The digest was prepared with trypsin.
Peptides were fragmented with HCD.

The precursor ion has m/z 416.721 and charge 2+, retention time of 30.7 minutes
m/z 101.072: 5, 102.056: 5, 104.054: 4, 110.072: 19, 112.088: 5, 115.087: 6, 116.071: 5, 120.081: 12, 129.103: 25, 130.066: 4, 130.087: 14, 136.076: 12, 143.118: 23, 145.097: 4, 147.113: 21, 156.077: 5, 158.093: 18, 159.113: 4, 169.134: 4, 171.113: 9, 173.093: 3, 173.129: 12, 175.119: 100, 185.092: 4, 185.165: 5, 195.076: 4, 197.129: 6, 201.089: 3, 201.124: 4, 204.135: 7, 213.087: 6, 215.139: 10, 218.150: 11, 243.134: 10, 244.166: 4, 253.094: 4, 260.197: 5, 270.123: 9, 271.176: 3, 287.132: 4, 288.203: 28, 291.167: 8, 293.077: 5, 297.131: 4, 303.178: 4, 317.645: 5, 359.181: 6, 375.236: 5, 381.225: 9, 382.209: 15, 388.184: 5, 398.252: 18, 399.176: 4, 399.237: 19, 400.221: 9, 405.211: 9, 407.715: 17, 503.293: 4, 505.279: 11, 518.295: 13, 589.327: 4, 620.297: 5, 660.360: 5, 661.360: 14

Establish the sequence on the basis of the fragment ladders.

The neutral mass of the precursor (m/z 416.721, 2+) is 831.427 Da.

In the y series, reading runs from the C-terminus and begins at water plus a proton (19.018):
y1 147.113: +128.095 = K
y2 204.135: +57.022 = G
y3 291.167: +87.032 = S
y4 405.211: +114.044 = N
y5 518.295: +113.084 = L/I
Last y ion to MH+: 314.14 = a gap that fits Q + W (order open)

What the steps support is [314.14 Da]LNSGK; they leave the rest open. Each L may be isoleucine.

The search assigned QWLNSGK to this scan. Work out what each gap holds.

QW weighs 314.138, for the gap of 314.14.
Total: 831.424 Da calculated, 831.427 Da from the precursor.

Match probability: 99%
Peak identities: 101.072 -> a1; 129.103 -> y1-H2O; 130.087 -> y1-NH3; 147.113 -> y1; 204.135 -> y2; 291.167 -> y3; 388.184 -> y4-NH3; 405.211 -> y4; 407.715 -> precursor-H2O²⁺; 518.295 -> y5